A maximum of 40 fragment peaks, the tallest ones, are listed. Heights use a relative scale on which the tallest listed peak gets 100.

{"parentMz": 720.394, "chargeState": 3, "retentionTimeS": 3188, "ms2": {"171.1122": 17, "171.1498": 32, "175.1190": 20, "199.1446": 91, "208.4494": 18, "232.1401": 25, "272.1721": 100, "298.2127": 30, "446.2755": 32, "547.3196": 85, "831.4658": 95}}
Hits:
1. VVVVAGFQGVDEQGNITTLGR: good
Modifications: none; Elemental formula: C94H155N27O31; Monoisotopic mass: 2158.1382 Da; Bonds covered: 7 of 20; Measured neutral mass: 2158.160 Da; Order taken from the database: V4-Q13, G14-I16, T18-L19
Explained peaks: 171.1122: int VA | 171.1498: a2 | 175.1190: y1 | 199.1446: b2 | 232.1401: y2 | 298.2127: b3 | 446.2755: y4 | 547.3196: y5 | 831.4658: y8

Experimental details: Digested with trypsin. MS instrument: Q Exactive.